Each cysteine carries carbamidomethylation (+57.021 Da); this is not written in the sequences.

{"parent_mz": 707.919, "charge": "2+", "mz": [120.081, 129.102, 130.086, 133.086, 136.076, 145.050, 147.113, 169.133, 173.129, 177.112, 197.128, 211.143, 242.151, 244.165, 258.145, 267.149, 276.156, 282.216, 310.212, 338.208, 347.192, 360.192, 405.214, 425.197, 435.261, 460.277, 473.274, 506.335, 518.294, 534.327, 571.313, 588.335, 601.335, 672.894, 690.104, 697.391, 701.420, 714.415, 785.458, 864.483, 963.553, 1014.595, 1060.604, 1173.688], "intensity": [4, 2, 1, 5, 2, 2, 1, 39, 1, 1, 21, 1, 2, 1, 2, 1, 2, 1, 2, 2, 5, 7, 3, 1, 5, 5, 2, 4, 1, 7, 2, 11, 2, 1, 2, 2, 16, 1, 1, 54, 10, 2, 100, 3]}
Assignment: QLLPVYIQIAT[Formyl]K
Conf.: 0.90
Also possible: none in contention
Mods: formylation on T11 | Molecular formula: C67H111N15O18 | Calculated mass: 1413.8232 Da | Intensity explained: 91% | Bond coverage: 10 of 11 | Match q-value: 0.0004 | Measured neutral mass: 1413.823 Da
Labelled peaks: {"129.102": "y1-H2O+", "130.086": "y1-NH3+", "136.076": "imm Y", "147.113": "y1+", "169.133": "PV-CO internal", "197.128": "PV internal", "211.143": "LP internal", "242.151": "b2+", "258.145": "y2-H2O+", "276.156": "y2+", "310.212": "LPV internal", "338.208": "b3-NH3+", "347.192": "y3+", "360.192": "PVY internal", "405.214": "YIQ internal", "435.261": "b4-NH3+", "460.277": "y4+", "473.274": "y8-H2O++", "518.294": "YIQI internal", "534.327": "b5-NH3+", "571.313": "y5-NH3+", "588.335": "y5+", "601.335": "PVYIQ internal", "697.391": "b6-NH3+", "701.420": "y6+", "714.415": "b6+", "864.483": "y7+", "963.553": "y8+", "1060.604": "y9+", "1173.688": "y10+"}

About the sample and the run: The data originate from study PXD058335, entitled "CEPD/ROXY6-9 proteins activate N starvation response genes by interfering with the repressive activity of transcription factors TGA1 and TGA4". The sample was obtained from Arabidopsis thaliana. Peptides were generated by digestion with trypsin. The peptides were measured on Q Exactive HF. Fragment m/z values are singly charged equivalents where a charge could be assigned, and as recorded otherwise.